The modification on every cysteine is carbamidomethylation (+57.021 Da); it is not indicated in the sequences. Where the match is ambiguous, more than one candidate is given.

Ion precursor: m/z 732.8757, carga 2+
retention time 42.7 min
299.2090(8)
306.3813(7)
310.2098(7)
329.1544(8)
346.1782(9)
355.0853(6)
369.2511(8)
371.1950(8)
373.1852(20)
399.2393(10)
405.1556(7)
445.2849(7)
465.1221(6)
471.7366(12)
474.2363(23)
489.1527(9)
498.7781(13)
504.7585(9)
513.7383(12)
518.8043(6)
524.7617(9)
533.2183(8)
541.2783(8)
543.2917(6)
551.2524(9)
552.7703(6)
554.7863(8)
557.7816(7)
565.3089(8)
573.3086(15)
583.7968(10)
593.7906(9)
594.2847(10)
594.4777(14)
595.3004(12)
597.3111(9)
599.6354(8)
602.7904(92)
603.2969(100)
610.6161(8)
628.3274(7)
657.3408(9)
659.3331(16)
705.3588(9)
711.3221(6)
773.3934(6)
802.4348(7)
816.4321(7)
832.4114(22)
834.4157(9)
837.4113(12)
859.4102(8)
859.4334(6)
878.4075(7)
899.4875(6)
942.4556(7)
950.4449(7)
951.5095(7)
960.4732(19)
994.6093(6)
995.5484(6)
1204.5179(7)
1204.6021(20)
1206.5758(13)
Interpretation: FLPFQCVVQNGR
Estimated confidence: near certain, 99%
Formula: C66H101N19O17S | Precursor mass error: +1.7 ppm | Explained intensity: 45% | Bond coverage: 7 of 11 | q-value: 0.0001 | From protein: CHASE2 membrane receptor (CCNA_00635, A0A0H3C5X1) | Residues: 218-229 | Species: Caulobacter vibrioides | Residues the ladder does not order: P3-F4, C6-V7, N10-R12
Peak identities: 329.15 (y3-NH3+) | 346.18 (y3+) | 373.19 (internal PFQ) | 474.24 (y4+) | 573.31 (y5+) | 594.28 (y10-NH3++) | 602.79 (y10++) | 603.30 (y10++ 13C) | 659.33 (y11++) | 832.41 (y7+) | 960.47 (y8+) | 1204.60 (y10+)

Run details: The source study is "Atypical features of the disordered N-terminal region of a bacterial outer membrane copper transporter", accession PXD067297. The sample material stems from Caulobacter vibrioides NA1000. Sample details: strain: NA1000; medium: PYE. The proteins were cleaved with trypsin. Acquired on timsTOF Pro.